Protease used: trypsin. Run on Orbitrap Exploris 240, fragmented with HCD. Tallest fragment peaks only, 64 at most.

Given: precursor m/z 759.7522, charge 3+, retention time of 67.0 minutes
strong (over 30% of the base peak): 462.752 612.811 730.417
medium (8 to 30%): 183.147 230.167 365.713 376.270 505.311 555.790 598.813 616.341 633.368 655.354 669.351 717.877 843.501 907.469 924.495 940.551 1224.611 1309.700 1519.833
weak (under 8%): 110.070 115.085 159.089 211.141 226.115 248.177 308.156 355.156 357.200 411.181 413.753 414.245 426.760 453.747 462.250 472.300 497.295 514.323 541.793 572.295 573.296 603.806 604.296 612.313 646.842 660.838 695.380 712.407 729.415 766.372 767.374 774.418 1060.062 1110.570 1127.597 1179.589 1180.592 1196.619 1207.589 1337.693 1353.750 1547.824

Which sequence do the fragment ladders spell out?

From precursor m/z 759.7522 and charge 3+, the neutral mass comes to 2276.235 Da.

The y ladder begins at 19.018 (water plus a proton) and is read from the C-terminus:
y1 376.270: +357.252 = K(+229.16)
y2 505.311: +129.041 = E
y3 633.368: +128.057 = Q
y4 730.417: +97.049 = P
y5 843.501: +113.084 = L/I
y6 940.551: +97.050 = P
y? 1353.750: +413.199 = a gap (residues unknown)
What remains between the final y ion and the whole peptide (MH+)? 923.49 = a gap (residues unknown)

Start at 1.007 (a proton) and follow the b series from the N-terminus:
b2 514.323: +513.316 = a gap, perhaps Q + R, after taking off the terminal +229.16
b? 924.495: +410.172 = a gap (residues unknown)
b? 1110.570: +186.075 = W
b? 1224.611: +114.041 = N
b? 1337.693: +113.082 = L/I
b? 1547.824: +210.131 = a gap, perhaps L/I + P

Partial sequence: {513.316}{410.172}WNLPLPQEK(tmt). I and L are not distinguished.

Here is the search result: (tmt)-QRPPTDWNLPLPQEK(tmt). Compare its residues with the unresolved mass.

Gap 513.316 -> (tmt)-QR (513.323)
Gap 410.172 -> PPTD (410.180)
Peptide mass: 2276.268 Da (calculated).

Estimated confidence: almost certain, 99%
Marked peaks: 159.089 imm(W), 183.147 internal LP-CO, 211.141 internal LP, 226.115 internal PQ, 230.167 whole tag, 355.156 internal PQE, 357.200 y4-NH3^2, 365.713 y4^2, 376.270 y1, 411.181 internal PPTD, 453.747 b6-H2O^2, 462.752 b6^2, 497.295 b2-NH3, 505.311 y2, 514.323 b2, 555.790 b7^2, 603.806 b8-H2O^2, 604.296 b8-NH3^2, 612.811 b8^2, 616.341 y3-NH3, 633.368 y3, 660.838 b9-NH3^2, 669.351 b9^2, 712.407 y4-H2O, 717.877 b10^2, 730.417 y4, 774.418 b11^2, 843.501 y5, 907.469 b6-NH3, 924.495 b6, 940.551 y6, 1110.570 b7, 1196.619 a8, 1207.589 b8-NH3, 1224.611 b8, 1309.700 a9, 1337.693 b9, 1353.750 y9, 1519.833 a11, 1547.824 b11